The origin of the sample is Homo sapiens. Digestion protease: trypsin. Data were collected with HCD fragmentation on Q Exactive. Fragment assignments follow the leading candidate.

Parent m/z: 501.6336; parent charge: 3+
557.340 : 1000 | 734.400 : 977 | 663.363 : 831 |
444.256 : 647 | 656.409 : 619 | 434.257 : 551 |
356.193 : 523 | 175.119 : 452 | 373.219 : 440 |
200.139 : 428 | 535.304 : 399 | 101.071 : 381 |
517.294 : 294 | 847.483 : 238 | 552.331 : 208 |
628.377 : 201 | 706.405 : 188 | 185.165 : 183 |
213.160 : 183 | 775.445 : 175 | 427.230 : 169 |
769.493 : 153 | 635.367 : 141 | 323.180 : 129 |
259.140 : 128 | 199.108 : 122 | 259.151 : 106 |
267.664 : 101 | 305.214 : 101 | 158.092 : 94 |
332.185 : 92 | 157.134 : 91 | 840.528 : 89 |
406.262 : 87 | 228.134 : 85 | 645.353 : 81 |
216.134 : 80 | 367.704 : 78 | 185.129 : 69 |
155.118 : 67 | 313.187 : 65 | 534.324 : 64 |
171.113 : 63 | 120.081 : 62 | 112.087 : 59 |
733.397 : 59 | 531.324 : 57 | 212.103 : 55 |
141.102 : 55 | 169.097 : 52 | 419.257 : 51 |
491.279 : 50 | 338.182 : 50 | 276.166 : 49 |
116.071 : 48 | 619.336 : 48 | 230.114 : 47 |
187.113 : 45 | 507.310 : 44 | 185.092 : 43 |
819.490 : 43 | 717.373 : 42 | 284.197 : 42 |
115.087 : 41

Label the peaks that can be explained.
imm. Q 101.071 | imm. R-NH3 112.087 | AP-CO internal 141.102 | AL-CO internal 157.134 | y1-NH3 158.092 | AP internal 169.097 | PT-CO internal 171.113 | y1 175.119 | AL internal 185.129 | LV-CO internal 185.165 | y3 2+ 187.113 | PT internal 199.108 | TQ-H2O internal 212.103 | LV internal 213.160 | TQ internal 230.114 | y2-NH3 259.140 | y2 276.166 | ALV internal 284.197 | tag ion 305.214 | QAL internal 313.187 | y3-NH3 356.193 | y3 373.219 | a1 406.262 | y4-NH3 427.230 | b1 434.257 | y4 444.256 | a2 507.310 | b2-H2O 517.294 | b2 535.304 | y5 557.340 | a3 635.367 | b3-H2O 645.353 | y6 656.409 | b3 663.363 | a4 706.405 | b4-NH3 717.373 | b4 734.400 | y7 769.493 | a5 819.490 | y8 840.528 | b5 847.483

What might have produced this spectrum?
[TMTpro]-ETQALVLAPTR, probability 99%

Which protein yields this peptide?
Eukaryotic initiation factor 4A-II (EIF4A2, Q14240), residues 101 to 111.